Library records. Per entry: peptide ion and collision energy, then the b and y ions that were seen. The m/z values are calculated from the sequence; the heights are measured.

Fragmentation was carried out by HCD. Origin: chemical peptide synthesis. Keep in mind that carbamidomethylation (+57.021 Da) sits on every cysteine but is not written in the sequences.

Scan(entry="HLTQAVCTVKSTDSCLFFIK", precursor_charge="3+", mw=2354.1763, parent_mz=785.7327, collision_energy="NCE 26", peakList=[(147.113,12,"y1"),(251.150,62,"b2"),(260.197,12,"y2"),(407.265,8,"y3"),(613.322,4,"b11++"),(650.362,12,"b6"),(673.345,12,"y11++"),(721.359,12,"b13++"),(901.432,8,"b16++"),(911.440,4,"b8"),(914.480,12,"y7"),(938.471,8,"y16++"),(974.966,8,"b17++"),(1002.500,12,"y17++"),(1010.509,19,"b9"),(1029.507,12,"y8"),(1048.501,12,"b18++"),(1053.024,100,"y18++"),(1109.566,27,"y19++"),(1130.555,8,"y9"),(1217.587,27,"y10"),(1345.682,8,"y11")])

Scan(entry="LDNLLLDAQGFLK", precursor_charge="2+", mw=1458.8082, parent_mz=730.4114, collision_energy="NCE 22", peakList=[(147.113,14,"y1"),(229.118,9,"b2"),(260.197,15,"y2"),(343.161,51,"b3"),(407.265,6,"y3"),(456.245,75,"b4"),(464.287,22,"y4"),(569.329,63,"b5"),(592.345,12,"y5"),(616.356,12,"y11++"),(663.382,22,"y6"),(673.869,2,"y12++"),(682.413,23,"b6"),(778.409,74,"y7"),(797.440,6,"b7"),(868.477,3,"b8"),(891.493,100,"y8"),(996.536,4,"b9"),(1004.578,59,"y9"),(1053.557,2,"b10"),(1117.662,6,"y10"),(1200.626,3,"b11"),(1231.704,4,"y11"),(1313.710,3,"b12"),(1346.731,2,"y12")])

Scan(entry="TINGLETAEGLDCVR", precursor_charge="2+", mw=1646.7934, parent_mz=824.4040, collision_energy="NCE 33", peakList=[(175.119,19,"y1"),(215.139,37,"b2"),(274.187,4,"y2"),(329.182,9,"b3"),(386.203,27,"b4"),(434.218,37,"y3"),(499.287,3,"b5"),(549.245,20,"y4"),(628.330,2,"b6"),(662.329,8,"y5"),(719.350,68,"y6"),(848.393,52,"y7"),(919.430,57,"y8"),(929.457,1,"b9"),(1020.478,90,"y9"),(1149.521,100,"y10"),(1262.604,13,"y11"),(1319.626,33,"y12"),(1433.669,32,"y13")])

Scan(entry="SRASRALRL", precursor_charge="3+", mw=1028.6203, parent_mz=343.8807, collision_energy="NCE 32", peakList=[(132.102,12,"y1"),(158.092,5,"b3++"),(244.140,27,"b2"),(279.659,41,"b5++"),(288.203,47,"y2"),(315.178,41,"b3"),(358.232,25,"y6++"),(371.720,29,"b7++"),(393.751,100,"y7++"),(401.287,45,"y3"),(402.210,31,"b4"),(472.324,63,"y4"),(742.432,4,"b7")])

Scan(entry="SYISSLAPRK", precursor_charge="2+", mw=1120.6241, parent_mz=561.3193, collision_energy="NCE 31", peakList=[(251.103,51,"b2"),(336.214,2,"y6++"),(364.187,9,"b3"),(379.730,8,"y7++"),(400.267,12,"y3"),(436.272,19,"y8++"),(451.219,3,"b4"),(471.304,20,"y4"),(517.803,3,"y9++"),(584.388,15,"y5"),(671.420,29,"y6"),(758.452,100,"y7"),(871.536,38,"y8"),(975.526,1,"b9")])

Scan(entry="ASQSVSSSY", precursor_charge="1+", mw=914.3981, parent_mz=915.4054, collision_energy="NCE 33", peakList=[(159.076,18,"b2"),(182.081,10,"y1"),(287.135,41,"b3"),(374.167,100,"b4"),(443.177,31,"y4"),(473.235,26,"b5"),(542.246,26,"y5"),(560.267,18,"b6"),(629.278,15,"y6"),(647.299,5,"b7"),(757.336,5,"y7")])

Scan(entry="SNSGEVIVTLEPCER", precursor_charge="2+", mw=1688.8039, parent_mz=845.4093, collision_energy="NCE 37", peakList=[(175.119,23,"y1"),(202.082,25,"b2"),(289.114,9,"b3"),(304.162,4,"y2"),(346.136,3,"b4"),(464.192,2,"y3"),(475.178,13,"b5"),(561.245,100,"y4"),(574.247,7,"b6"),(687.331,3,"b7"),(690.288,23,"y5"),(803.372,23,"y6"),(904.419,65,"y7"),(1003.488,77,"y8"),(1116.572,70,"y9"),(1215.640,26,"y10"),(1344.683,4,"y11"),(1401.704,6,"y12"),(1488.736,4,"y13")])

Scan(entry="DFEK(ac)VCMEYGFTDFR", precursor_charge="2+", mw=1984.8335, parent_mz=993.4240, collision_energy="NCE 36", peakList=[(175.119,17,"y1"),(263.103,20,"b2"),(322.187,100,"y2"),(392.145,14,"b3"),(437.214,3,"y3"),(538.262,6,"y4"),(562.251,14,"b4"),(685.330,2,"y5"),(742.352,18,"y6"),(905.415,25,"y7"),(1034.458,16,"y8"),(1165.498,18,"y9"),(1325.529,60,"y10"),(1424.597,24,"y11"),(1594.703,5,"y12")])

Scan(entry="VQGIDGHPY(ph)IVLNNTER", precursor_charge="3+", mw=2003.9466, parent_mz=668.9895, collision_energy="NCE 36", peakList=[(175.119,18,"y1"),(228.134,30,"b2"),(285.156,10,"b3"),(304.162,2,"y2"),(405.209,6,"y3"),(519.252,8,"y4"),(630.295,4,"b11++"),(633.295,33,"y5"),(649.811,58,"y10++"),(718.340,10,"y11++"),(746.379,38,"y6"),(746.851,9,"y12++"),(804.364,12,"y13++"),(845.448,23,"y7"),(860.906,4,"y14++"),(889.417,32,"y15++"),(958.532,15,"y8"),(1201.561,13,"y9"),(1298.614,100,"y10")])

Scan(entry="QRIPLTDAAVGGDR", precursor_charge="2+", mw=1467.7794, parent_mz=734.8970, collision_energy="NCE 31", peakList=[(175.119,67,"y1"),(285.167,30,"b2"),(398.251,17,"b3"),(404.189,7,"y4"),(448.253,3,"b8++"),(483.772,7,"b9++"),(503.257,7,"y5"),(536.275,10,"y11++"),(574.294,3,"y6"),(645.331,100,"y7"),(670.868,3,"y13++"),(760.358,7,"y8"),(824.462,80,"b7"),(861.406,10,"y9"),(895.500,3,"b8"),(966.537,10,"b9"),(974.490,3,"y10"),(1065.605,10,"b10"),(1071.543,67,"y11"),(1184.627,30,"y12"),(1294.675,30,"b13")])

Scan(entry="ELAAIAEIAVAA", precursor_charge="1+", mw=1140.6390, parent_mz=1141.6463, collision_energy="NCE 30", peakList=[(314.171,37,"b3"),(385.208,100,"b4"),(498.292,57,"b5"),(569.329,61,"b6"),(698.372,98,"b7"),(811.456,42,"b8"),(882.493,26,"b9")])

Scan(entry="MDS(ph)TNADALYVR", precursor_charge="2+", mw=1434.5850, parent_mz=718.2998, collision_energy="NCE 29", peakList=[(175.119,24,"y1"),(247.075,23,"b2"),(274.187,25,"y2"),(414.073,10,"b3"),(437.251,60,"y3"),(550.335,35,"y4"),(621.372,62,"y5"),(736.399,100,"y6"),(807.436,77,"y7"),(921.479,70,"y8"),(1022.527,21,"y9"),(1189.525,15,"y10"),(1304.552,5,"y11")])

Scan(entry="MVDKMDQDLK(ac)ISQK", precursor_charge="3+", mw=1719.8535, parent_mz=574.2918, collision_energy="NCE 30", peakList=[(147.113,24,"y1"),(231.116,20,"b2"),(275.171,4,"y2"),(323.200,4,"y5++"),(362.203,57,"y3"),(474.238,6,"b4"),(475.287,59,"y4"),(482.199,7,"b8++"),(645.393,78,"y5"),(688.366,15,"y11++"),(720.305,7,"b6"),(745.880,100,"y12++"),(758.477,25,"y6"),(795.414,78,"y13++"),(873.504,29,"y7"),(963.391,38,"b8"),(1001.563,19,"y8"),(1076.475,14,"b9"),(1116.589,15,"y9"),(1247.630,7,"y10")])

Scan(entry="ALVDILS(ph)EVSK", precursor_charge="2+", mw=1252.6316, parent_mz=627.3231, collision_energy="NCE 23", peakList=[(147.113,24,"y1"),(185.128,77,"b2"),(234.145,35,"y2"),(284.197,41,"b3"),(399.224,27,"b4"),(512.308,26,"b5"),(535.262,77,"y9++"),(629.254,31,"y5"),(742.338,28,"y6"),(855.422,16,"y7"),(970.449,100,"y8"),(1069.518,77,"y9")])